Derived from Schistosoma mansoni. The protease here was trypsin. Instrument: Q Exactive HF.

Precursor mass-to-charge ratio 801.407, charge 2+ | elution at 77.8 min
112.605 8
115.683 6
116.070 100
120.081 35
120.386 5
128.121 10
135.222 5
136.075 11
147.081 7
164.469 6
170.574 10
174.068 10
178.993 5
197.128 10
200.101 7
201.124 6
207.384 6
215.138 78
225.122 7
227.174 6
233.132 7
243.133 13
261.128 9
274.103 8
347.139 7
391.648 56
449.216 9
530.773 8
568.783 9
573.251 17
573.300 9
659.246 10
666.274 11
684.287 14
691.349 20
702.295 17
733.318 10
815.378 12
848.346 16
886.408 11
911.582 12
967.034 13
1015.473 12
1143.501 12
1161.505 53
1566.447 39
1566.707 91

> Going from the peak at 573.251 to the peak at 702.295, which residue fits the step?
The difference is 129.044, which corresponds to glutamate (E), residue mass 129.043.

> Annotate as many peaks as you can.
116.07 y1 | 215.14 y2 | 243.13 b2 | 573.25 b6 | 702.30 b7 | 815.38 b8 | 886.41 b9 | 1161.51 b11 | 197.13 y2-H2O | 225.12 b2-H2O | 684.29 b7-H2O | 1143.50 b11-H2O | 274.10 int ADS | 347.14 int AQM[Oxidation]

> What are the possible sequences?
ELADSGELAQM[Oxidation]LIVP
Probability: 0.99

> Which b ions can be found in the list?
b2, b6, b7, b8, b9 and b11.

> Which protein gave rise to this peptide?
Putative glutaredoxin, grx (G4V9X6), residues 202 to 216.

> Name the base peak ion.
The ion at m/z 116.070 is y1, corresponding to the last residue (P), charge 1+.